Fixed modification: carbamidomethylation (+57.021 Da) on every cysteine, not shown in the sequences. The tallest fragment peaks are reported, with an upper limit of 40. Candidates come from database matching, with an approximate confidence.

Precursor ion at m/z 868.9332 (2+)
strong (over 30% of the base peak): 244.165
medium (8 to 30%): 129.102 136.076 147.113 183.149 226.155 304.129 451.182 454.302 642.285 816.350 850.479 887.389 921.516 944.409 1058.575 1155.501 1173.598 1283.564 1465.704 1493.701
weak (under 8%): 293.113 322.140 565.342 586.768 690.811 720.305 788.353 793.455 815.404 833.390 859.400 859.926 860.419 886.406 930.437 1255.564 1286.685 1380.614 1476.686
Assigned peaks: 147.113 y1 +K, 244.165 y2 +P, 454.302 y4 +PI, 793.455 y7 +PNQ, 850.479 y8 +G, 921.516 y9 +A, 1058.575 y10 +H, 1173.598 y11 +N[Deamidated], 1286.685 y12 +I, 322.140 b3 +ASY, 451.182 b4 +E, 816.350 b7 +IN[Deamidated]H, 887.389 b8 +A, 944.409 b9 +G, 1155.501 b11 +PN, 1283.564 b12 +Q, 642.285 b12++, 1380.614 b13 +P, 690.811 b13++, 1493.701 b14 +I, 129.102 y1-H2O, 226.155 y2-H2O, 304.129 b3-H2O, 1476.686 b14-NH3, 788.353 a7, 1255.564 a12, 1465.704 a14, 859.926 prec-H2O++, 860.419 prec-NH3++, 293.113 int(YE), 136.076 immonium Y
Peptide call: ASYEIN[Deamidated]HAGPNQPIPK, 99%
Precursor mass error: -0.6 ppm; Intensity explained: 90%; Backbone bonds with an ion: 12 of 15; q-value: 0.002; Precursor neutral mass: 1735.852 Da; Residues the ladder does not order: A1-Y3, P10-N11

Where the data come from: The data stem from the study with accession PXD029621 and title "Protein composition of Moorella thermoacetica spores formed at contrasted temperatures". The sample was obtained from Moorella thermoacetica ATCC 39073. Conditions of this sample: strain: ATCC 39073; material: spores; treatment: sporulation at 55 °C; medium: meat liver agar; extract: total spore protein extract. Peptides were generated by digestion with trypsin. The instrument was Exactive Plus, and the fragmentation method was HCD.